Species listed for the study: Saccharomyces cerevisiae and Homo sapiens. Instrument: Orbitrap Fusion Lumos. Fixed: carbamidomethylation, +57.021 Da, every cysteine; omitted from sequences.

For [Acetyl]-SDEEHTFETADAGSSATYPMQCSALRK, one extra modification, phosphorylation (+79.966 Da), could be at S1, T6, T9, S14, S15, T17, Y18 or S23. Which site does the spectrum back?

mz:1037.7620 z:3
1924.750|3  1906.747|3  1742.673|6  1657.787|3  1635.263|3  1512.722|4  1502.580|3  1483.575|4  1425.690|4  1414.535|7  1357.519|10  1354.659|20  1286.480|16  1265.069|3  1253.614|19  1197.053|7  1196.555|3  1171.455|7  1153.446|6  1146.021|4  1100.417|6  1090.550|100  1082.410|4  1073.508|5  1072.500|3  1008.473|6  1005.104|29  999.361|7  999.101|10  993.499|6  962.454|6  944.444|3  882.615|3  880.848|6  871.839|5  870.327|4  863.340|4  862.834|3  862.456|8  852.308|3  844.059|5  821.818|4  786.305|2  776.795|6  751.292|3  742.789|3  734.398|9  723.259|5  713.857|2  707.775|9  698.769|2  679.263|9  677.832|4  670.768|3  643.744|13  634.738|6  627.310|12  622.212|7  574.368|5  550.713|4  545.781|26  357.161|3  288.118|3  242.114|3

The modified site is S1, giving [Acetyl]-S[Phospho]DEEHTFETADAGSSATYPMQCSALRK. Modification at S1 explains y22++ at 1196.555 and y23++ at 1265.069; modification at T6 does not. Take y21++ at 1146.021, y22++ at 1196.555 and y23++ at 1265.069: this evidence fits S1 and not T9. Modification at S1 explains y21++ at 1146.021, y22++ at 1196.555 and y23++ at 1265.069; modification at S14 does not.

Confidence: near certain
Explained peaks: 1090.550 y9, 1005.104 p-H3PO4+++, 545.781 y9++, 1354.659 y11, 1253.614 y10, 1286.480 b11-H3PO4, 643.744 b11-H3PO4++, 627.310 y10++, 1357.519 b12-H3PO4, 734.398 y6, 707.775 b13-H3PO4++, 679.263 b12-H3PO4++, 862.456 y7, 622.212 b5-H3PO4, 1197.053 y22++ M+1, 1414.535 b13-H3PO4, 999.361 b8-H3PO4, 1171.455 b10-H3PO4, 1100.417 b9-H3PO4, 880.848 b17-H3PO4++, 993.499 y8, 1073.508 y9-NH3, 574.368 y5, 723.259 b6-H3PO4, 1512.722 y13, 550.713 b9-H3PO4++, 1425.690 y12, 677.832 y11++, 1146.021 y21++, 870.327 b7-H3PO4, 751.292 b14-H3PO4++, 1196.555 y22++, 1265.069 y23++, 1072.500 y20++, 288.118 internal TAD, 357.161 internal PMQ